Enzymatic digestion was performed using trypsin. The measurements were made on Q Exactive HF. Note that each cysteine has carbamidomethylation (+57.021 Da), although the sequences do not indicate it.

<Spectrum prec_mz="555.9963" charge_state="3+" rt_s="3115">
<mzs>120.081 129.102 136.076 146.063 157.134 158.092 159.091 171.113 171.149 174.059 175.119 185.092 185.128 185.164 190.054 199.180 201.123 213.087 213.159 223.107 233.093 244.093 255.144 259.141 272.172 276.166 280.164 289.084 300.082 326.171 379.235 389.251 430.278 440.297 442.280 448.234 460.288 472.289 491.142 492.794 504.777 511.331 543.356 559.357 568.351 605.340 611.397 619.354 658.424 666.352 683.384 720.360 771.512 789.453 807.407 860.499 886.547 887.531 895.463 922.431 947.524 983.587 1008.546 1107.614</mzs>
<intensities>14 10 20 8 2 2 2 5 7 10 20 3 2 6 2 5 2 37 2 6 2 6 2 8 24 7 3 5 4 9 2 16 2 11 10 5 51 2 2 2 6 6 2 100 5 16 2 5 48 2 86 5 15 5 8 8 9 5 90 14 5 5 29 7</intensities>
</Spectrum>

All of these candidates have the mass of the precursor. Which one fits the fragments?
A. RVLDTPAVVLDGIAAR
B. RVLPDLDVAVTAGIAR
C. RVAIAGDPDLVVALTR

C, namely RVAIAGDPDLVVALTR.

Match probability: 90%
Labelled peaks: y5+ at 559.357; b9+ at 895.463; b7+ at 683.384; y4+ at 460.288; y6+ at 658.424; int. DP at 213.087; b10+ at 1008.546; y1+ at 175.119; y3+ at 389.251; y7+ at 771.512; b2-NH3++ at 120.081; b4+ at 440.297; y4-H2O+ at 442.280; int. PDL at 326.171; y2-NH3+ at 259.141; y2+ at 276.166; b11+ at 1107.614; b10++ at 504.777; int. LV-CO at 185.164; b5+ at 511.331; int. AGD at 244.093; b6+ at 568.351; int. VA at 171.113; b9++ at 448.234; y9+ at 983.587; int. DP-CO at 185.092; int. AI-CO at 157.134; b7-NH3+ at 666.352; int. LV at 213.159; int. AI at 185.128; y1-NH3+ at 158.092